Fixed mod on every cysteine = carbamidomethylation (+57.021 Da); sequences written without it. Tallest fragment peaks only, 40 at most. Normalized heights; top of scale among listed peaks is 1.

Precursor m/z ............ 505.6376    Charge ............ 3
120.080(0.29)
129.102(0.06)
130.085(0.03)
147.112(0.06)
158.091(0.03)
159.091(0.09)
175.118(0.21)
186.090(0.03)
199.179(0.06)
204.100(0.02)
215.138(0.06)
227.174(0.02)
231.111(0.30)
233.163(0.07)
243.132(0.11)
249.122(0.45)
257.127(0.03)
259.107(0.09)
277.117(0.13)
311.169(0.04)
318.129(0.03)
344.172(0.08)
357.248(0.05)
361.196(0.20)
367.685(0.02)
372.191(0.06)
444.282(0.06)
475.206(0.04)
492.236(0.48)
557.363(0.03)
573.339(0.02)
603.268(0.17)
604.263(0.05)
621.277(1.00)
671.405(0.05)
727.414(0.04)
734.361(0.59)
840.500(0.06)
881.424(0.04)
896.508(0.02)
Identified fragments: 147.11 y1; 727.41 y7; 840.50 y8; 227.17 b2; 129.10 y1-H2O; 130.09 y1-NH3; 199.18 a2; 120.08 F immonium
Suggested sequence: ILFSTIIGRPNVGK (90%)
PTMs: none | Chemical formula: C70H119N19O18 | Calculated mass: 1513.8980 Da | Explained intensity: 12% | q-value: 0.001 | Observed mass: 1513.891 Da | Stretches of unproven order: F3-I6, G8-G13

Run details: The proteins were cleaved with trypsin. The mass spectrometer used was Orbitrap Exploris 480, with HCD as the fragmentation method.